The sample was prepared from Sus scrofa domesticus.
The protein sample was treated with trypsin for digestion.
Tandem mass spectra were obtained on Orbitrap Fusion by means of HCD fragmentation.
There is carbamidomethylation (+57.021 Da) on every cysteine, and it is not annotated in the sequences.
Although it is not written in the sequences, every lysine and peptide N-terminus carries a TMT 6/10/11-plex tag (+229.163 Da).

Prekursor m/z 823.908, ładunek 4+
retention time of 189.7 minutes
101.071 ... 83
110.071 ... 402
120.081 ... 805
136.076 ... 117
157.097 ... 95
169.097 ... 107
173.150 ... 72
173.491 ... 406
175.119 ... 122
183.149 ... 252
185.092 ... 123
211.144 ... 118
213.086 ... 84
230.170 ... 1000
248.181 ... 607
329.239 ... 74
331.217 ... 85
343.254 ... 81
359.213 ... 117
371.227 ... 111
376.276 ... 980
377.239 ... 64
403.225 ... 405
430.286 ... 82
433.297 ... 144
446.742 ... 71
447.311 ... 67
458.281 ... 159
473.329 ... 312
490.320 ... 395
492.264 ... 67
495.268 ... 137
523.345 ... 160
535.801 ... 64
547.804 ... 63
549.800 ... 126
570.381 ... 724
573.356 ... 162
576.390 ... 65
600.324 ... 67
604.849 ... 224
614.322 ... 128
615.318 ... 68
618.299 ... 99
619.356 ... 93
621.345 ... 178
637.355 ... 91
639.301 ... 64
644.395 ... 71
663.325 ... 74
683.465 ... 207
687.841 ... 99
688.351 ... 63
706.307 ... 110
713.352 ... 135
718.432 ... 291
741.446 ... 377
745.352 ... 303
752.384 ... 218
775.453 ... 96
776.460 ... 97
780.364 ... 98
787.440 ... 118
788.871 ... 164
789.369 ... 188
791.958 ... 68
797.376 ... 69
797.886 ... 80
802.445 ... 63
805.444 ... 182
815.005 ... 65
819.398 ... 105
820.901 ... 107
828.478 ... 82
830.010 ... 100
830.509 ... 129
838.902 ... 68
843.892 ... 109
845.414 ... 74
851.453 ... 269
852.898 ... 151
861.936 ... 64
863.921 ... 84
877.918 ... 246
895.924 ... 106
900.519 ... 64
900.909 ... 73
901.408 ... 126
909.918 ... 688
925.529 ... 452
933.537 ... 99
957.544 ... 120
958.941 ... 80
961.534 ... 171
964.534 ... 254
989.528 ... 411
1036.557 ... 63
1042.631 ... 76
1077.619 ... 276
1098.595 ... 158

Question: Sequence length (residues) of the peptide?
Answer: Length: 24 residues.

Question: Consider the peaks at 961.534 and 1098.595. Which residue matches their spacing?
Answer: The peaks are 137.061 apart, matching histidine (H) with residue mass 137.059.

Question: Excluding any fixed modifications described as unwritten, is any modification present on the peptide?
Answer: Yes, this peptide carries oxidation on M9 and oxidation on M22.

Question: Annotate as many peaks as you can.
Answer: 101.071 is imm. Q, 110.071 is imm. H, 120.081 is imm. F, 230.170 is cleaved tag, 371.227 is y5-CH4SO++, 376.276 is y1+, 377.239 is b1+, 403.225 is y5++, 446.742 is y6++, 490.320 is b2+, 495.268 is y7++, 549.800 is b7++, 573.356 is y3-CH4SO+, 614.322 is b8++, 637.355 is y3+, 644.395 is y4-CH4SO+, 687.841 is b9++, 718.432 is b4+, 741.446 is y5-CH4SO+, 745.352 is b10++, 775.453 is b5+, 776.460 is b5+ isotope, 788.871 is b11++, 789.369 is b11++ isotope, 805.444 is y5+, 828.478 is y6-CH4SO+, 843.892 is b12-H2O++, 852.898 is b12++, 900.909 is b13-H2O++, 901.408 is b13-NH3++, 909.918 is b13++, 925.529 is y7-CH4SO+, 933.537 is a6+, 961.534 is b6+, 989.528 is y7+, 1098.595 is b7+

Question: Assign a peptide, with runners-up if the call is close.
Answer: {"FIIDGWHEM[Oxidation]DSQNPLFQPSPAM[Oxidation]NK": "99%"}

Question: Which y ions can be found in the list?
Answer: y1, y3, y5, y6 and y7.